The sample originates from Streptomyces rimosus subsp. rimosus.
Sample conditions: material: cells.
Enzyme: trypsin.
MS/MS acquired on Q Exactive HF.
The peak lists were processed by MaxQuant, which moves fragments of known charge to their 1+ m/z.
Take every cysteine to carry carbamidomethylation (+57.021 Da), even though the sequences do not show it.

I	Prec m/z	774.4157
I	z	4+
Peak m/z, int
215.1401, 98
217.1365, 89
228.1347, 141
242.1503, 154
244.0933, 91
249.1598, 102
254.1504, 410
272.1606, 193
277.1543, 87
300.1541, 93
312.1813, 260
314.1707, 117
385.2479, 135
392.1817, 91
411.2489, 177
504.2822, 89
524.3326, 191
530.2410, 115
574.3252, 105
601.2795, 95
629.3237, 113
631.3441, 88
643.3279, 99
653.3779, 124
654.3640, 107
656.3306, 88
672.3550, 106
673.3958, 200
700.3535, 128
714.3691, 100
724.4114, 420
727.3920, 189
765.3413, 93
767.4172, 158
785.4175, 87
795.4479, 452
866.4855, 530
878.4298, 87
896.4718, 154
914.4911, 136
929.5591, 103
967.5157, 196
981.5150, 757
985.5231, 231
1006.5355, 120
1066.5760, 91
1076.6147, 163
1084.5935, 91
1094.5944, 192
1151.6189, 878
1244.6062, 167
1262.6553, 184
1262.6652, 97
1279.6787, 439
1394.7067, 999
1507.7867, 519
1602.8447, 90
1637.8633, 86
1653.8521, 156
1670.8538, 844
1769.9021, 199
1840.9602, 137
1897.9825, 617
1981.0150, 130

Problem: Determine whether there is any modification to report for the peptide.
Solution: None to report.

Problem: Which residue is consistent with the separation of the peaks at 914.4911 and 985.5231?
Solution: The interval measures 71.0320 and matches alanine (A), residue mass 71.0371.

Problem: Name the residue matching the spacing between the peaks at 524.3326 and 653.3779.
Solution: Delta = 129.0453; match: glutamate (E) (residue mass 129.0426).

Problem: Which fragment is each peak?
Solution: 312.18 = y2; 411.25 = y3; 524.33 = y4; 653.38 = y5; 724.41 = y6; 795.45 = y7; 866.49 = y8; 981.52 = y9; 1094.59 = y10; 1151.62 = y11; 1279.68 = y12; 1394.71 = y13; 1507.79 = y14; 1670.85 = y15; 1769.90 = y16; 1840.96 = y17; 1897.98 = y18; 1262.67 = y24 2+; 272.16 = b3; 385.25 = b4; 672.36 = b7; 914.49 = b9; 985.52 = b10; 1084.59 = b11; 1262.66 = y12-NH3; 631.34 = y12-H2O 2+; 254.15 = b3-H2O; 896.47 = b9-H2O; 967.52 = b10-H2O; 1066.58 = b11-H2O; 215.14 = TL internal; 228.13 = GAV internal; 242.15 = IGA internal; 244.09 = DQ internal; 249.16 = YL-CO internal; 277.15 = YL internal; 300.15 = LAD internal; 314.17 = LEA internal; 392.18 = YLD internal

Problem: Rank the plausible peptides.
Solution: ASILADTLEAVIGAVYLDQGLDAAAELVHR, almost certain, 99%

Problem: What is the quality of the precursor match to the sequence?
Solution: Calculation gives m/z 774.4159, hence an error of -0.3 ppm.

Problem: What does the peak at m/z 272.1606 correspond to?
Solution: Ion: b3. m/z: 272.1606. Corresponds to the first 3 residues (ASI), charge 1+.